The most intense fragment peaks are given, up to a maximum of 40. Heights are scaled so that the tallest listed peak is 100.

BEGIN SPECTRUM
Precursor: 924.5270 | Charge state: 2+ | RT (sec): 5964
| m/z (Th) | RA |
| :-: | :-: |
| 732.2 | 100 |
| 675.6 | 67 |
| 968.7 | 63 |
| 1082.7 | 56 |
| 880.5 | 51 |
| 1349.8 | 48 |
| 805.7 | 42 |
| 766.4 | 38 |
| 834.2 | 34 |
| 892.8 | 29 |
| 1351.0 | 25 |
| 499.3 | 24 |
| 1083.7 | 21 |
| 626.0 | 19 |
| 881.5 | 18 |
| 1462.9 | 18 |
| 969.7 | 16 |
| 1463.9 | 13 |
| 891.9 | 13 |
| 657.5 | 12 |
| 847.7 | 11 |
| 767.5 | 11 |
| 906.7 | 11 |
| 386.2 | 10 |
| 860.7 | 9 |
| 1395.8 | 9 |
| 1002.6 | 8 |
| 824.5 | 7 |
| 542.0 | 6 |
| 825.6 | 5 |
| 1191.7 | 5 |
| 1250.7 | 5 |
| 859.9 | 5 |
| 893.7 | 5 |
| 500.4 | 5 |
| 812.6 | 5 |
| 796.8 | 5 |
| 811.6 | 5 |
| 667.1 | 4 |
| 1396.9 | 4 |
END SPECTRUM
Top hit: (tmt)-IISNPTLNPAVIFGY [highly likely, 90%]
PTMs: a TMT 6/10/11-plex tag on the N-terminus
Formula: C85[13C]4H139N18[15N]O23
Precursor error: -0.1 ppm
Intensity explained: 52%
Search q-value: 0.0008
Measured neutral mass: 1847.039 Da
Order taken from the database: I1-N4, P5-L7, P9-A10, F13-Y15
Ion assignments: 386.2: y3+ | 499.3: y4+ | 500.4: y4+ 13C | 657.5: b4+ | 766.4: y7+ | 767.5: y7+ 13C | 880.5: y8+ | 881.5: y8+ 13C | 968.7: b7+ | 969.7: b7+ 13C | 1082.7: b8+ | 1083.7: b8+ 13C | 1191.7: y11+ | 1250.7: b10+ | 1349.8: b11+ | 1351.0: b11+ 13C | 1462.9: b12+ | 1463.9: b12+ 13C

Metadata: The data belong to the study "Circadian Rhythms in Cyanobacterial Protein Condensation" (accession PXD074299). This sample is of Synechococcus elongatus PCC 7942 = FACHB-805 origin. The study asks how the circadian clock controls glycogen metabolism in the cyanobacterium Synechococcus elongatus PCC 7942, focusing on rhythmic condensation of glycogen synthase GlgA. Cells collected at dawn and dusk were separated into insoluble pellet and soluble supernatant fractions, and their proteomes were compared by TMT-labelled quantitative proteomics. Conditions of this sample: strain: PCC 7942; time: dusk; extract: insoluble pellet fraction. Digestion was done with trypsin. MS instrument: Orbitrap Fusion Lumos | fragmentation: CID. Fragment m/z values are accurate only to about 0.5.